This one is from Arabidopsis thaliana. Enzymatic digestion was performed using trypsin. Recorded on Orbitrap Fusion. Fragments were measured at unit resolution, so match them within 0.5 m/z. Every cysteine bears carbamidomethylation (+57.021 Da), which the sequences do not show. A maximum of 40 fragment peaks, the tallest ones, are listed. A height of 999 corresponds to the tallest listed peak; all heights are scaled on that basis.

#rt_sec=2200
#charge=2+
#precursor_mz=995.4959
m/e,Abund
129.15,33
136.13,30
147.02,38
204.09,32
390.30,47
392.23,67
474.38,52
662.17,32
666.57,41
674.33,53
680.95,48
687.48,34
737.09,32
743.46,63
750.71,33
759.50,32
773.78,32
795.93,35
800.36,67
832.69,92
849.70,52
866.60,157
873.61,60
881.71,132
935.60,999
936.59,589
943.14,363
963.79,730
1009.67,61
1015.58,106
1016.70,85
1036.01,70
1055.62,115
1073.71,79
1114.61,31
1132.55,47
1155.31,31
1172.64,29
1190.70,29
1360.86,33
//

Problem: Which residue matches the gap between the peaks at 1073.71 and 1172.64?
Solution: A residue mass of 99.07, that of valine (V), matches the observed gap of 98.93.

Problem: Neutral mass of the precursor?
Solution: M = (m/z − 1.00728) × 2 = 1988.977 Da.

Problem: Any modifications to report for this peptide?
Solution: Yes, this peptide has oxidation on M10.

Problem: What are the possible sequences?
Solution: DLYINQAVHM(+15.99)DISGNRK - confident, 99%

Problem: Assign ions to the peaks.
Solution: 147.02 y1; 474.38 y4; 674.33 y6; 1073.71 y9; 1172.64 y10; 743.46 y13(2+); 881.71 y15(2+); 392.23 b3; 129.15 y1-H2O; 1055.62 y9-H2O; 800.36 b7-H2O; 136.13 imm(Y)

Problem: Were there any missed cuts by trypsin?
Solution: After R16; 1 in total.

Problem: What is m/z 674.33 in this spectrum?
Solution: The ion y6 gives the peak at m/z 674.33; it corresponds to the last 6 residues (ISGNRK), charge 1+.

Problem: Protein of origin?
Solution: Small ribosomal subunit protein eS7x (RPS7C, Q8LD03), residues 43 to 59 (shared; other genes: 1).

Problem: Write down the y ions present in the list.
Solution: y1, y4, y6, y9, y10, y13 and y15.